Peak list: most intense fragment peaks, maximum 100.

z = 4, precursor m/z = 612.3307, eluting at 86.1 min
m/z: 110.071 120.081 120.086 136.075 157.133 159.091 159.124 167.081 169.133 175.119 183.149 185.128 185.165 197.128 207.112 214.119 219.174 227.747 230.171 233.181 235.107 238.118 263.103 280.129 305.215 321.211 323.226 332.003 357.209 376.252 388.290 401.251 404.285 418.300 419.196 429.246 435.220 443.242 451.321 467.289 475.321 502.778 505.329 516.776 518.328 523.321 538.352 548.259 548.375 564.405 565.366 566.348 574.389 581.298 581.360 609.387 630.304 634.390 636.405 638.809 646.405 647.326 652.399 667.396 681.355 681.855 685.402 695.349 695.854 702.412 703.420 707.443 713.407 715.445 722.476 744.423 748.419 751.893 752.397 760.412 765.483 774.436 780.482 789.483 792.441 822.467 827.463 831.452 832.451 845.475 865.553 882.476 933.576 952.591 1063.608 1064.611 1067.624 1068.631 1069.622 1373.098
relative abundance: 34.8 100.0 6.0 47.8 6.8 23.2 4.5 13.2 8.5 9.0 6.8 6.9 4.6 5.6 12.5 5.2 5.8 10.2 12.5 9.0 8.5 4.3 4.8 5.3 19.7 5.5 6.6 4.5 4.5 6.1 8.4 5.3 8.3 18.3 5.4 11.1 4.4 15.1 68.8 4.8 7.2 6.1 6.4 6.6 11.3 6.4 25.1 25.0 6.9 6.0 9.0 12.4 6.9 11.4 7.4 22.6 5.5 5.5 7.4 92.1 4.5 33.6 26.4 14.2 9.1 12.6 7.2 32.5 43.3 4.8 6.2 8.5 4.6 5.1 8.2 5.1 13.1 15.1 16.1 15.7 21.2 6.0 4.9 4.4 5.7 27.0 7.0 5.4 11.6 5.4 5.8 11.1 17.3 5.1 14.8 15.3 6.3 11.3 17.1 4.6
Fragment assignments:
* 110.071 = Imm-H
* 120.081 = Imm-F
* 175.119 = y(1)
* 305.215 = whole tag
* 443.242 = b(6)^2
* 516.776 = b(7)^2
* 548.259 = y(4)
* 581.298 = b(8)^2
* 630.304 = y(5)-NH3
* 638.809 = b(9)^2
* 647.326 = y(5)
* 695.349 = b(10)^2
* 695.854 = b(10)^2 iso1
* 748.419 = b(5)
* 751.893 = b(11)^2
* 752.397 = b(11)^2 iso1
* 760.412 = y(6)
* 831.452 = y(7)
Peptide call: (tmtpro)-GELSGHFEDLLLAIVNC(cam)VR, near certain
Modified residues: a TMTpro tag on the N-terminus and carbamidomethylation on C17 | Molecular formula: C102[13C]7H177N27[15N]2O32S | Calculated monoisotopic mass: 2445.3011 Da | Precursor mass error: -3.0 ppm | Explained intensity: 37%
Further peaks fit a co-eluting peptide: (tmtpro)-YLYTLVITDK(tmtpro) (3+), giving y(1) 451.321, y(2) 566.348, b(2) 581.360, y(3) 667.396, b(3) 744.423, y(4) 780.482, b(4) 845.475

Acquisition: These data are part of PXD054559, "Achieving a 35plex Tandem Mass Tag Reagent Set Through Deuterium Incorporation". Sample origin: Homo sapiens. Recorded for this sample: material: cells. Protease: trypsin. Acquired with HCD fragmentation.